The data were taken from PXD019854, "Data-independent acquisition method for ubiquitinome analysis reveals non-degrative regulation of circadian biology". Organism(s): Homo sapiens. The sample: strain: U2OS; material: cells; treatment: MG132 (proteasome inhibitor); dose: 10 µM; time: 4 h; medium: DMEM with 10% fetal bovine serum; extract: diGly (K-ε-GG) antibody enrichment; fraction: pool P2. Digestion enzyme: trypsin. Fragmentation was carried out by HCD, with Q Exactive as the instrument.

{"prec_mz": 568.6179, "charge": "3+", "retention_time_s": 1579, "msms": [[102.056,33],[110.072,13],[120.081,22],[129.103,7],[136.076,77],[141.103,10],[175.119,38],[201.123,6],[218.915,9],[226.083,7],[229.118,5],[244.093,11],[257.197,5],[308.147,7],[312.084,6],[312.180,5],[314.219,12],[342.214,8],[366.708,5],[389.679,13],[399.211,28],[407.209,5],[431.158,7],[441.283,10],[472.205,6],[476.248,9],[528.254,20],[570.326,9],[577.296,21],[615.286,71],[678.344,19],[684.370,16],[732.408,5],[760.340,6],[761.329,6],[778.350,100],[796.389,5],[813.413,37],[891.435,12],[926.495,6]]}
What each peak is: 175.119 = y1 +R, 312.180 = y2 +H, 399.211 = y3 +S, 528.254 = y4 +E, 615.286 = y5 +S, 308.147 = y5++, 778.350 = y6 +Y, 389.679 = y6++, 891.435 = y7 +I, 342.214 = b2 +K(+114.04)V, 441.283 = b3 +V, 570.326 = b4 +E, 684.370 = b5 +N, 813.413 = b6 +E, 407.209 = b6++, 926.495 = b7 +I, 760.340 = y6-H2O, 761.329 = y6-NH3, 796.389 = b6-NH3, 314.219 = a2, 201.123 = int VE-CO, 226.083 = int EN-H2O, 229.118 = int VE, 244.093 = int EN, 472.205 = int VENE, 102.056 = immonium E, 110.072 = immonium H, 136.076 = immonium Y
Suggested sequence: K(+114.04)VVENEIYSESHR
How sure: 99%
PTMs: a diglycine remnant of ubiquitin on K1
Molecular formula: C72H114N22O26
Precursor error: +2.6 ppm
Share of listed intensity explained: 82%
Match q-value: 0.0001
Source protein: RCC1-like G exchanging factor-like protein (RCC1L, Q96I51)
Organism: Homo sapiens
Neutral mass: 1702.832 Da
Residues whose order the peaks leave open: K1-V2